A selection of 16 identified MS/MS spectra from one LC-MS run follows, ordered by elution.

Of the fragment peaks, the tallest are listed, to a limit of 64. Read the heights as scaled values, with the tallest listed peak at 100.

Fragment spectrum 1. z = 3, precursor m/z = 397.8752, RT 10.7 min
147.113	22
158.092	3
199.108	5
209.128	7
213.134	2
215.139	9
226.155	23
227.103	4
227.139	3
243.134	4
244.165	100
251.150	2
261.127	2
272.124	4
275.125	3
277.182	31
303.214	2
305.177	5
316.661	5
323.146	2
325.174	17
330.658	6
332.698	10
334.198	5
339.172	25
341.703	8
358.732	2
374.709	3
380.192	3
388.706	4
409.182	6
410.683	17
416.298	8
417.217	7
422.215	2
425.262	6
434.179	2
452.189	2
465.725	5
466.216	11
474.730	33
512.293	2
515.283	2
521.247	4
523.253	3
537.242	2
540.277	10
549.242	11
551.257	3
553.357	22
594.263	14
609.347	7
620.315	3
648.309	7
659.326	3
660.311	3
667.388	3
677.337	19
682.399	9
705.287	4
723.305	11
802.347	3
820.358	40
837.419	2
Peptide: KPEGAGHVGDPK (prob. 98%)
Formula: C51H82N16O17 | Theoretical neutral mass: 1190.6044 Da | Backbone bonds with an ion: 8 of 11 | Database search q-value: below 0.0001
Fragment matches: 244.165 y2, 474.730 b10²⁺, 339.172 b7²⁺, 226.155 b2, 147.113 y1, 677.337 b7, 549.242 internal PEGAGH, 466.216 b10-NH3²⁺, 540.277 b6, 209.128 b2-NH3, 417.217 b9²⁺, 409.182 internal HVGD, 330.658 b7-NH3²⁺, 465.725 b10-H2O²⁺, 199.108 internal PE-CO, 272.124 internal VGD, 227.103 internal PE, 388.706 b8²⁺, 660.311 b7-NH3, 380.192 b8-NH3²⁺, 659.326 b7-H2O, 523.253 b11²⁺, 227.139 y2-NH3, 515.283 y5, 837.419 y9, 323.146 internal GAGH

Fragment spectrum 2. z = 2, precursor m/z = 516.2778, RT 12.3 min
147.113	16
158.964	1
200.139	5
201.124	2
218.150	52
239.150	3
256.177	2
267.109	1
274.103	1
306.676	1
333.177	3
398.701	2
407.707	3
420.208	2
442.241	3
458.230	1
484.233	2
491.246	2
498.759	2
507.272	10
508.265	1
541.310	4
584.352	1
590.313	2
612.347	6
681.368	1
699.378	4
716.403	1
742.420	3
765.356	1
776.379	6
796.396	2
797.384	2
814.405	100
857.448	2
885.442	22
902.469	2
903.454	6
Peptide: VRGEVASDAK (prob. 99%)
Formula: C42H74N14O16 | Theoretical neutral mass: 1030.5407 Da | Backbone bonds with an ion: 7 of 9 | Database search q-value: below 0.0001
Fragment matches: 814.405 b8, 218.150 y2, 885.442 b9, 147.113 y1, 507.272 prec-H2O²⁺, 612.347 b6, 776.379 y8, 200.139 y2-H2O, 699.378 b7, 541.310 b5, 239.150 b2-NH3, 407.707 b8²⁺, 442.241 b4, 333.177 y3, 420.208 y4, 491.246 y5, 857.448 a9, 796.396 b8-H2O, 398.701 b8-H2O²⁺, 256.177 b2, 797.384 b8-NH3, 201.124 y2-NH3, 590.313 y6, 584.352 a6, 681.368 b7-H2O, 306.676 b6²⁺, 274.103 internal ASD, 458.230 y9-NH3²⁺

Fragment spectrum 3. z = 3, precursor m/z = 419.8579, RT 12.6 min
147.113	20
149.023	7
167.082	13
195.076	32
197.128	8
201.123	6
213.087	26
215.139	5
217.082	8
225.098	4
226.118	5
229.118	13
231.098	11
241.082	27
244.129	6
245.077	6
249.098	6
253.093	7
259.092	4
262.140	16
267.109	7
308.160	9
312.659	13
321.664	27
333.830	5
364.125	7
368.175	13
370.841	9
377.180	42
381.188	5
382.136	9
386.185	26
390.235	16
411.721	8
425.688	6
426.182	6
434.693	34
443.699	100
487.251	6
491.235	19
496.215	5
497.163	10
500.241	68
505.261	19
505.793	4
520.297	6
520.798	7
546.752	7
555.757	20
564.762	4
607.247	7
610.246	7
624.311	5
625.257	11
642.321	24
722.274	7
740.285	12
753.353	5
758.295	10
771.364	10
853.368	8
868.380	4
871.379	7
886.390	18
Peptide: EELDEHDKDK (prob. 99%)
Formula: C51H80N14O23 | Theoretical neutral mass: 1256.5521 Da | Backbone bonds with an ion: 9 of 9 | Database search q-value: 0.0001
Fragment matches: 443.699 y7²⁺, 500.241 y8²⁺, 377.180 y6-H2O²⁺, 434.693 y7-H2O²⁺, 241.082 b2-H2O, 321.664 y5²⁺, 386.185 y6²⁺, 642.321 y5, 147.113 y1, 555.757 y9-H2O²⁺, 505.261 y4, 491.235 y8-H2O²⁺, 886.390 y7, 390.235 y3, 262.140 y2, 312.659 y5-H2O²⁺, 229.118 internal LD, 231.098 a2, 497.163 internal DEHD, 771.364 y6, 382.136 internal DEH, 217.082 internal DE-CO, 364.125 internal DEH-H2O, 253.093 internal HD, 267.109 internal EH, 245.077 internal DE, 201.123 internal LD-CO, 249.098 internal EH-H2O, 487.251 y4-H2O, 244.129 y2-H2O, 496.215 internal HDKD, 624.311 y5-H2O, 753.353 y6-H2O, 381.188 internal HDK, 333.830 y8³⁺, 564.762 y9²⁺, 259.092 b2, 868.380 y7-H2O, 225.098 internal HD-CO

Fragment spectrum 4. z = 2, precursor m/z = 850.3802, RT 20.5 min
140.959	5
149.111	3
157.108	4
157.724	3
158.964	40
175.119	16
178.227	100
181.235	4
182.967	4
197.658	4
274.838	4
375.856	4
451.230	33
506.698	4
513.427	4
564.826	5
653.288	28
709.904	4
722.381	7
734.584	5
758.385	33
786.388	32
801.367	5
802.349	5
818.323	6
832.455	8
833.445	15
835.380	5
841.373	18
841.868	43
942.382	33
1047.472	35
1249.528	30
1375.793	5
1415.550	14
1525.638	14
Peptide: RKPSSSDSSDSDFER (prob. 90%)
Formula: C67H106N22O30 | Theoretical neutral mass: 1698.7445 Da | Backbone bonds with an ion: 5 of 14 | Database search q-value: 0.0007
Fragment matches: 841.868 prec-NH3²⁺, 1047.472 b10, 942.382 y8, 451.230 y3, 758.385 b7, 1249.528 b12, 653.288 y5, 841.373 prec-H2O²⁺, 175.119 y1, 1525.638 b14, 1415.550 y13, 157.108 y1-H2O

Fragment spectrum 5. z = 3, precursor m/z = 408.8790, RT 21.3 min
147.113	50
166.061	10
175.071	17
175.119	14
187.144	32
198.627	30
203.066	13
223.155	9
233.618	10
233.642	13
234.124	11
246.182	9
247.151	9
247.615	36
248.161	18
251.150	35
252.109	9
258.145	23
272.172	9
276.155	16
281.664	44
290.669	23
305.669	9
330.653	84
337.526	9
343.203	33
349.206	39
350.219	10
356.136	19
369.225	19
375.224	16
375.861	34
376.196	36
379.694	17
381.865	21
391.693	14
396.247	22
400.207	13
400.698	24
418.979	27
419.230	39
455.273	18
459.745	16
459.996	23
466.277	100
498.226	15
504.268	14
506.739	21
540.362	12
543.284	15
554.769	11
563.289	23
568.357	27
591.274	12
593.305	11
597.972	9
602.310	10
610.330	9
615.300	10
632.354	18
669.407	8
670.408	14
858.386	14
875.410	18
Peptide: VLHNEQEVEK (prob. 99%)
Formula: C52H85N15O19 | Theoretical neutral mass: 1223.6146 Da | Backbone bonds with an ion: 7 of 9 | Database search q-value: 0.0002
Fragment matches: 147.113 y1, 258.145 y2-H2O, 506.739 y8²⁺, 875.410 y7, 276.155 y2, 375.224 y3, 498.226 y8-NH3²⁺, 858.386 y7-NH3, 504.268 y4, 554.769 y9-NH3²⁺, 593.305 b5, 350.219 b3, 615.300 y5-NH3

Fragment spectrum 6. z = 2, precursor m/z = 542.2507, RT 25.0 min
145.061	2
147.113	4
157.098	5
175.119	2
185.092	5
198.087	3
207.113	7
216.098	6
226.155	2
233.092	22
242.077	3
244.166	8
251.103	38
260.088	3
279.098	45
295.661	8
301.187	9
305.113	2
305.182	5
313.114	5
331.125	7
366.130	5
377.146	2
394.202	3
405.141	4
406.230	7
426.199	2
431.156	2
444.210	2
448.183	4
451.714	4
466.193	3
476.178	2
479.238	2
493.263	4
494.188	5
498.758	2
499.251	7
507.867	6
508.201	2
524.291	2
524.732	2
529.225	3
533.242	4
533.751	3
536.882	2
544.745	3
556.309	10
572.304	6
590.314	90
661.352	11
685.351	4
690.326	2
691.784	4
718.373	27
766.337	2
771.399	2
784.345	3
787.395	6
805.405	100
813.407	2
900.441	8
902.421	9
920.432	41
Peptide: YDSGAPSTGTK (prob. 99%)
Formula: C45H70N12O19 | Theoretical neutral mass: 1082.4880 Da | Backbone bonds with an ion: 9 of 10 | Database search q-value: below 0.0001
Fragment matches: 805.405 y9, 590.314 y6, 279.098 b2, 920.432 y10, 251.103 a2, 718.373 y8, 661.352 y7, 902.421 y10-H2O, 295.661 y6²⁺, 331.125 internal DSGA, 406.230 y4, 216.098 internal SGA, 787.395 y9-H2O, 572.304 y6-H2O, 185.092 internal PS, 305.182 y3, 494.188 b5, 157.098 internal PS-CO, 366.130 b3, 493.263 y5, 405.141 b4-H2O, 451.714 y10-H2O²⁺, 147.113 y1, 533.242 prec-H2O²⁺, 394.202 y9-H2O²⁺, 198.087 internal SGA-H2O, 466.193 a5, 260.088 internal DSG, 242.077 internal DSG-H2O, 444.210 internal PSTGT, 476.178 b5-H2O, 145.061 internal SG

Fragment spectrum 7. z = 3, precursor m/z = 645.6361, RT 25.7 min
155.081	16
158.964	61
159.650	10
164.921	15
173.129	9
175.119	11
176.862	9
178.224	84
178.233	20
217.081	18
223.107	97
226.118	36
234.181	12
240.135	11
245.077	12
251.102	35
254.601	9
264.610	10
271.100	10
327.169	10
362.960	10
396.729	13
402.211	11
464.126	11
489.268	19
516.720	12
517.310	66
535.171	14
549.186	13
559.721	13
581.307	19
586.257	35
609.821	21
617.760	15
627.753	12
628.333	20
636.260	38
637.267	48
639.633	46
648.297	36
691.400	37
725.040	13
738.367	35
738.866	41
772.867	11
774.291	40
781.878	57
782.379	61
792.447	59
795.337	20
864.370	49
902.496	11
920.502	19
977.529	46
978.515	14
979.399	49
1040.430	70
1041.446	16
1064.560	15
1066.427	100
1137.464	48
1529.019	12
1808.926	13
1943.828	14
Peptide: DEKNDDGPSGQTSESLKK (prob. 99%)
Formula: C77H127N23O35 | Theoretical neutral mass: 1933.8865 Da | Backbone bonds with an ion: 8 of 17 | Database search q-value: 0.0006
Fragment matches: 792.447 y7, 639.633 prec-H2O³⁺, 977.529 y9, 774.291 b7, 691.400 y6, 609.821 y12²⁺, 581.307 y11²⁺, 489.268 y9²⁺, 920.502 y8, 217.081 a2, 1064.560 y10, 396.729 y7²⁺, 245.077 b2, 902.496 y8-H2O, 772.867 y15-H2O²⁺

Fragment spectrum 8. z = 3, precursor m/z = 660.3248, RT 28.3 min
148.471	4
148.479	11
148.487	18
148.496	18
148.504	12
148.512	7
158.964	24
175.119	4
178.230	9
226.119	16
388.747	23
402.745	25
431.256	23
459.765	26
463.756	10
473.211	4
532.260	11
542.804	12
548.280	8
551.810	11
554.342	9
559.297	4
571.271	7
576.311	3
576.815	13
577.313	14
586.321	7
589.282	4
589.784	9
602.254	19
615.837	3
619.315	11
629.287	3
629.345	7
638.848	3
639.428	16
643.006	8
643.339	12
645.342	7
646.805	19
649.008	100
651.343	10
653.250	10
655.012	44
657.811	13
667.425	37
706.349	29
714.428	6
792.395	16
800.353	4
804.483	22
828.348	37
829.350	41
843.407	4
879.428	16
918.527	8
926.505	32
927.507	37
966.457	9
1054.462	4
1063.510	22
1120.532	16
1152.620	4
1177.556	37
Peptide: RNSDEPEPQPDSQRPVK (prob. 90%)
Formula: C81H131N27O31 | Theoretical neutral mass: 1977.9504 Da | Backbone bonds with an ion: 5 of 16 | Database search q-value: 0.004
Fragment matches: 828.348 b7, 927.507 y8 isotope, 926.505 y8, 602.254 b5, 463.756 y8²⁺, 714.428 y6, 473.211 b4, 800.353 a7, 576.311 y10²⁺

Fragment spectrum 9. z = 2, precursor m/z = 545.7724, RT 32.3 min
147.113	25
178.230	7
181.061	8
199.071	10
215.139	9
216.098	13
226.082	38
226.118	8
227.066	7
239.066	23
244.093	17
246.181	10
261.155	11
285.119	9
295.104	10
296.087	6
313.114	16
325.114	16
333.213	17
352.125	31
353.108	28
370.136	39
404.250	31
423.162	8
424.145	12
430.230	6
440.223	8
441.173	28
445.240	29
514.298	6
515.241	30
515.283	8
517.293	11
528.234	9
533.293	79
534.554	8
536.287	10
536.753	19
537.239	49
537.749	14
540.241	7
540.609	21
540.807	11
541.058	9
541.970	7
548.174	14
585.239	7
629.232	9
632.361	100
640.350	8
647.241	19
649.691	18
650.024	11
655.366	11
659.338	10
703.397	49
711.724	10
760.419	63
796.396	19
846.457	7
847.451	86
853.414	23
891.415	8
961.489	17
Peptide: ENSGAVEASVK (prob. 99%)
Formula: C44H75N13O19 | Theoretical neutral mass: 1089.5302 Da | Backbone bonds with an ion: 10 of 10 | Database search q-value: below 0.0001
Fragment matches: 632.361 y6, 847.451 y9, 533.293 y5, 760.419 y8, 703.397 y7, 370.136 b4-H2O, 226.082 b2-H2O, 404.250 y4, 441.173 b5-H2O, 147.113 y1, 961.489 y10, 244.093 b2, 333.213 y3, 313.114 b3-H2O, 216.098 a2, 246.181 y2, 515.283 y5-H2O, 227.066 b2-NH3, 540.241 b6-H2O

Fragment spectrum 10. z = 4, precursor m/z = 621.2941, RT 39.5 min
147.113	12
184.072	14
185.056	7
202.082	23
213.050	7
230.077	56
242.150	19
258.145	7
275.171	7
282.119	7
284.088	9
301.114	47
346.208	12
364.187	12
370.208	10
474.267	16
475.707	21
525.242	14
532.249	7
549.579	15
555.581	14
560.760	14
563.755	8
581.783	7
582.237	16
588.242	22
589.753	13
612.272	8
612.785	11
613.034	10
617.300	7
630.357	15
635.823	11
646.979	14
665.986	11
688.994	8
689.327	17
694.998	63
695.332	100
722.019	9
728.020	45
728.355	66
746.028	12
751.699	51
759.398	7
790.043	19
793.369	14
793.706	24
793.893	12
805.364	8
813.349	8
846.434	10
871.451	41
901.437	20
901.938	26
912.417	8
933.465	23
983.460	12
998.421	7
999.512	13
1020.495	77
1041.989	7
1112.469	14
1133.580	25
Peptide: NDAVSGHSQSSAAHISSSEGVQAQK (prob. 99%)
Formula: C99H160N34O41 | Theoretical neutral mass: 2481.1480 Da | Backbone bonds with an ion: 19 of 24 | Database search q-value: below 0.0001
Fragment matches: 695.332 y21³⁺ isotope, 1020.495 y10, 728.355 y22³⁺ isotope, 694.998 y21³⁺, 230.077 b2, 751.699 y23³⁺, 301.114 b3, 728.020 y22³⁺, 901.938 y18²⁺ isotope, 1133.580 y11, 202.082 a2, 933.465 y9, 901.437 y18²⁺, 790.043 y24³⁺, 474.267 y4, 630.357 y6, 646.979 y19³⁺, 346.208 y3, 147.113 y1, 793.893 y16²⁺, 665.986 y20³⁺, 635.823 y12²⁺, 846.434 y8, 284.088 b3-NH3, 258.145 y2-NH3, 1041.989 y21²⁺, 759.398 y7, 213.050 b2-NH3, 282.119 internal SGH, 275.171 y2

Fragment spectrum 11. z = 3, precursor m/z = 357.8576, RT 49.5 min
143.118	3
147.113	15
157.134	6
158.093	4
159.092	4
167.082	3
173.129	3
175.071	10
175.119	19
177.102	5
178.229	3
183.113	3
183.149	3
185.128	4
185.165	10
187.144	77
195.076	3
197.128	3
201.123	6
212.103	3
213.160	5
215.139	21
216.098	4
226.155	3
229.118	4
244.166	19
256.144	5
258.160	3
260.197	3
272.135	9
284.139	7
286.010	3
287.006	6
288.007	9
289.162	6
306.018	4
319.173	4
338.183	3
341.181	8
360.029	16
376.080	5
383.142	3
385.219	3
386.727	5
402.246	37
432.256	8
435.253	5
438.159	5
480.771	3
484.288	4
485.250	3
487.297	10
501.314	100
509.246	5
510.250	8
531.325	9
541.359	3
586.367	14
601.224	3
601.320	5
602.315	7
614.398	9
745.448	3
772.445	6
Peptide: DSPWVKPSR (prob. 90%)
Formula: C48H74N14O14 | Theoretical neutral mass: 1070.5509 Da | Backbone bonds with an ion: 5 of 8 | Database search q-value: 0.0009
Fragment matches: 175.119 y1, 586.367 y5, 487.297 y4, 175.071 a2, 772.445 y6, 435.253 y7²⁺, 386.727 y6²⁺, 158.093 y1-NH3, 159.092 imm(W)

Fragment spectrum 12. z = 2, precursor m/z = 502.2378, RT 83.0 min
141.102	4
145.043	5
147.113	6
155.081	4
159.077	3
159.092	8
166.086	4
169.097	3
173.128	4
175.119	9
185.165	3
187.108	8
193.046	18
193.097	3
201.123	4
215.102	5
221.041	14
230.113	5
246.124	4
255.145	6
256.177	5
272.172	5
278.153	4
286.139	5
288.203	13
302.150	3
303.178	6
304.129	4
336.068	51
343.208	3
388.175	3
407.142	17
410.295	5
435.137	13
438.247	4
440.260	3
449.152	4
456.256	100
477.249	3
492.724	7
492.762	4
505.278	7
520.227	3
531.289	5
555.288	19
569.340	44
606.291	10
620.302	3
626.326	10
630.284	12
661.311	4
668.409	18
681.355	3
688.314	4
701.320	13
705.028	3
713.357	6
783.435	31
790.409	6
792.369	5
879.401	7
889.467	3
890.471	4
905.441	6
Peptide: C[+45.9877]ADVLPSPR (prob. 99%)
Formula: C41H70N12O13S2 | Theoretical neutral mass: 1002.4627 Da | Backbone bonds with an ion: 6 of 8 | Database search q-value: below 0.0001
Fragment matches: 456.256 y4, 336.068 b3, 569.340 y5, 783.435 y7, 193.046 a2, 668.409 y6, 407.142 a4, 221.041 b2, 435.137 b4, 175.119 y1, 187.108 internal DV-CO, 255.145 y2-NH3, 286.139 internal ADV, 215.102 internal DV, 272.172 y2, 438.247 y4-H2O

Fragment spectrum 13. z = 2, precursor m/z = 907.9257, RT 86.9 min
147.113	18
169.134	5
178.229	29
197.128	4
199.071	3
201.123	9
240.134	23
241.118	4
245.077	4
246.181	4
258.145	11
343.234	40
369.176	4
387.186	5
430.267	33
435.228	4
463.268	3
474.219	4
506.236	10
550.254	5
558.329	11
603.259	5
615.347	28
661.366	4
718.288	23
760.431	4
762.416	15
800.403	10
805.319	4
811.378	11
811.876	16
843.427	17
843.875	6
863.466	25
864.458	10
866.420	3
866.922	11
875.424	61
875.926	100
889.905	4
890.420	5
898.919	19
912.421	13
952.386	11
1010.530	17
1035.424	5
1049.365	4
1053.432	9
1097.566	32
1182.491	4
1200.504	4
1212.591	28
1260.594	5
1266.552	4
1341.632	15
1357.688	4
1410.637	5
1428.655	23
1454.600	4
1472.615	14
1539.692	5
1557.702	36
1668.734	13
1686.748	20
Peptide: KEESEDSFTFGQSPVK (prob. 99%)
Formula: C79H119N19O30 | Theoretical neutral mass: 1813.8370 Da | Backbone bonds with an ion: 15 of 15 | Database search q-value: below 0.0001
Fragment matches: 343.234 y3, 1557.702 y14, 430.267 y4, 1097.566 y10, 615.347 y6, 1212.591 y11, 863.466 y8, 718.288 b6, 1428.655 y13, 240.134 b2-H2O, 1686.748 y15, 898.919 prec-H2O²⁺, 147.113 y1, 1010.530 y9, 762.416 y7, 1341.632 y12, 1472.615 b13, 1668.734 b15, 258.145 b2, 952.386 b8, 558.329 y5, 1053.432 b9, 843.875 y15²⁺, 387.186 b3, 169.134 internal PV-CO, 1539.692 y14-H2O, 1035.424 b9-H2O, 1410.637 y13-H2O, 603.259 b5, 369.176 b3-H2O, 246.181 y2, 1200.504 b10, 805.319 b7, 245.077 internal ED, 1182.491 b10-H2O, 1454.600 b13-H2O, 197.128 internal PV, 474.219 b4, 241.118 b2-NH3

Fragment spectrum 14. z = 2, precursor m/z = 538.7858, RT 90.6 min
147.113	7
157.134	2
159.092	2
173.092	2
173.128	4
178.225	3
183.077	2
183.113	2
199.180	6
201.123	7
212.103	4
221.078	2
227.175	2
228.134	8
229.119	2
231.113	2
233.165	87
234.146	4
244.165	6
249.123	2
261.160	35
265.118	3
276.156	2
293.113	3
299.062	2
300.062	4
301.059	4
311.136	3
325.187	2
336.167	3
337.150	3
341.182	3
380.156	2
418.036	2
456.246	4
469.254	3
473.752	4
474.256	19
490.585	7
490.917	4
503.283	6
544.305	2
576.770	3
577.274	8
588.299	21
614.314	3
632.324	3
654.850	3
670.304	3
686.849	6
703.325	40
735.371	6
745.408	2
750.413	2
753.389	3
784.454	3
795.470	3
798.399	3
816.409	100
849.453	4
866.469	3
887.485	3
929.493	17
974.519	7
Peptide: FLIDNPTEK (prob. 99%)
Formula: C49H77N11O16 | Theoretical neutral mass: 1075.5550 Da | Backbone bonds with an ion: 7 of 8 | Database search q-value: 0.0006
Fragment matches: 816.409 y7, 233.165 a2, 703.325 y6, 261.160 b2, 588.299 y5, 474.256 y4, 929.493 y8, 147.113 y1, 199.180 internal LI-CO, 212.103 internal NP, 456.246 y4-H2O, 798.399 y7-H2O, 276.156 y2, 227.175 internal LI, 229.119 y4-NH3²⁺

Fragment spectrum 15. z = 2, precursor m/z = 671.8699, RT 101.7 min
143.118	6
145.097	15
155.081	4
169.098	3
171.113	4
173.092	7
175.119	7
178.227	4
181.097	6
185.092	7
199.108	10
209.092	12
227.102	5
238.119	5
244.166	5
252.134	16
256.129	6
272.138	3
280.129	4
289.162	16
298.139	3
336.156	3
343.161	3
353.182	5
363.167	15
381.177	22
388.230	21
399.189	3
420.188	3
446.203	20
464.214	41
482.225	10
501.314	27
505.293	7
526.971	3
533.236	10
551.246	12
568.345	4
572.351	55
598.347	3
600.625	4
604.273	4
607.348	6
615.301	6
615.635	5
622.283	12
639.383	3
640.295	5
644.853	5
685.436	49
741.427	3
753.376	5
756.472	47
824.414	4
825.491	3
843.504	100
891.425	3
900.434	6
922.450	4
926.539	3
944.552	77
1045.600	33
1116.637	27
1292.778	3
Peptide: EPATTSALALVNR (prob. 99%)
Formula: C57H99N17O20 | Theoretical neutral mass: 1341.7252 Da | Backbone bonds with an ion: 12 of 12 | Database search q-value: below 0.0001
Fragment matches: 843.504 y8, 944.552 y9, 572.351 y5, 685.436 y6, 756.472 y7, 1045.600 y10, 501.314 y4, 1116.637 y11, 381.177 b4-H2O, 388.230 y3, 289.162 y2, 145.097 internal AT-CO, 209.092 b2-H2O, 199.108 a2, 482.225 b5-H2O, 173.092 internal AT, 175.119 y1, 607.348 y12²⁺, 640.295 b7-H2O, 753.376 b8-H2O, 227.102 b2, 155.081 internal AT-H2O, 280.129 b3-H2O, 824.414 b9-H2O, 926.539 y9-H2O, 272.138 y2-NH3, 169.098 internal PA, 298.139 b3, 825.491 y8-H2O, 598.347 y12-H2O²⁺, 399.189 b4

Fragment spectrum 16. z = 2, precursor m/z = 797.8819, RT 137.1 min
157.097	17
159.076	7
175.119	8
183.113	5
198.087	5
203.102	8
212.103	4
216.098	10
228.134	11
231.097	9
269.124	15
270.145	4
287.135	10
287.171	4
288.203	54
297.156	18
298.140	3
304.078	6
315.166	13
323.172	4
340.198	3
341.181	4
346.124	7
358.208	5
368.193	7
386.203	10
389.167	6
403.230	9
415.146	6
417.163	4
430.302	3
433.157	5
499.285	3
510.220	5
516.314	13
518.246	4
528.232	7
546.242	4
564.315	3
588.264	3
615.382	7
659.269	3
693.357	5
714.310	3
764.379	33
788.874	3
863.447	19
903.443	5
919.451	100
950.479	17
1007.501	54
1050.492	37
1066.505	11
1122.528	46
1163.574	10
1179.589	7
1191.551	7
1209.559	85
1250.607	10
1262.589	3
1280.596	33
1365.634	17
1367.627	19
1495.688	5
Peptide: VGASASDGSVC[+45.9877]VLDLR (prob. 99%)
Formula: C64H111N19O24S2 | Theoretical neutral mass: 1593.7491 Da | Backbone bonds with an ion: 15 of 15 | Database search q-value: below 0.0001
Fragment matches: 1209.559 y11, 288.203 y2, 1007.501 y9, 1122.528 y10, 1280.596 y12, 764.379 y6, 863.447 y7, 1367.627 y13, 297.156 b4-H2O, 157.097 b2, 950.479 y8, 315.166 b4, 516.314 y4, 228.134 b3, 216.098 internal GAS, 386.203 b5, 287.135 internal GASA, 403.230 y3, 175.119 y1, 1191.551 y11-H2O, 159.076 internal AS, 615.382 y5, 368.193 b5-H2O, 198.087 internal GAS-H2O, 358.208 a5, 1495.688 y15, 287.171 a4, 1262.589 y12-H2O, 499.285 y4-NH3, 788.874 prec-H2O²⁺, 588.264 b7, 714.310 b9-H2O

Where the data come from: Species sampled: Mus musculus. Experimental condition: strain: TSGFP trophoblast stem cell line; material: trophoblast stem cells; genotype: Tbl1x-3xFlag overexpression; treatment: PD0325901; dose: 3 µM; extract: anti-FLAG co-immunoprecipitation of nuclear extract, on-bead digest; method: Orbitrap Fusion Lumos. The peptides come from proteins digested with trypsin. Peptide fragmentation: HCD.